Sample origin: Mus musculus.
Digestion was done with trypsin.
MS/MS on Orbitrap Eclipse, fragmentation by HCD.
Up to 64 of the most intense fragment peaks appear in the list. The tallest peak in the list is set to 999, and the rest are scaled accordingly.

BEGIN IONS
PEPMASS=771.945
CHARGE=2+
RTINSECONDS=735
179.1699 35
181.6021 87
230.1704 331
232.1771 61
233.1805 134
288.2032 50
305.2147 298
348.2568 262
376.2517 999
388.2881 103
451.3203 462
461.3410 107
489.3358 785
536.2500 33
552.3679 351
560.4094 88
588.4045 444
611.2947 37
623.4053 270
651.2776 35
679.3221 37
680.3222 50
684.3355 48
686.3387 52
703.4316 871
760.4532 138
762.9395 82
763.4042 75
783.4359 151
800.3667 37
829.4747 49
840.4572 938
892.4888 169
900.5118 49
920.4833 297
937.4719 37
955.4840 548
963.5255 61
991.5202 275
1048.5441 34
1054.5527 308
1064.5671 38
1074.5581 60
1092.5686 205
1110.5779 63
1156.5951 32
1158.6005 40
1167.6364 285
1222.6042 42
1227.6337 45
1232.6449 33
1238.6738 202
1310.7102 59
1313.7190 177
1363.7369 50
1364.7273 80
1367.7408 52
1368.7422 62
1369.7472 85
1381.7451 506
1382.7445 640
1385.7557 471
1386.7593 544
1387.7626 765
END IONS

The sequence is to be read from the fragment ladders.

Precursor neutral mass is 1541.875 Da (m/z 771.945, charge state 2+).

y series from the C-terminal end, starting value H2O + H+ (19.018):
y1 451.3203: +432.3025 = K(+304.21)
y2 552.3679: +101.0476 = T
y3 623.4053: +71.0374 = A
y4 783.4359: +160.0306 = C(+57.02)
y5 840.4572: +57.0213 = G
y6 955.4840: +115.0268 = D
y7 1054.5527: +99.0687 = V
y8 1167.6364: +113.0837 = L/I
The gap from the last y ion to the whole peptide (MH+) is 375.25, which corresponds to A with the terminal +304.21

From a start of one proton (1.007), the b ions read from the N-terminal end:
b1 376.2517: +375.2444 = A with the terminal +304.21
b2 489.3358: +113.0841 = L/I
b3 588.4045: +99.0687 = V
b4 703.4316: +115.0271 = D
b5 760.4532: +57.0216 = G
b6 920.4833: +160.0301 = C(+57.02)
b7 991.5202: +71.0369 = A
b8 1092.5686: +101.0484 = T
What remains between the final b ion and the whole peptide (MH+, less water)? 432.30 = K(+304.21)

The matching sequence is (+304.21)-ALVDGC(+57.02)ATK(+304.21), which has a calculated mass of 1541.873 Da. These steps cannot tell L from I.

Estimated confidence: 99%
Fragment assignments: {"b1": 376.25, "y5": 840.46, "b4": 703.43, "b2": 489.34, "y6": 955.48, "y1": 451.32, "b3": 588.40, "y2": 552.37, "y7": 1054.55, "intact tag": 305.21, "b6": 920.48, "y8": 1167.64, "b7": 991.52, "y3": 623.41, "a1": 348.26, "b8": 1092.57, "a6": 892.49, "y4": 783.44, "b5": 760.45, "a2": 461.34, "a3": 560.41, "parent-H2O^2+": 762.94, "a7": 963.53, "b8-H2O": 1074.56, "a8": 1064.57, "y6-H2O": 937.47}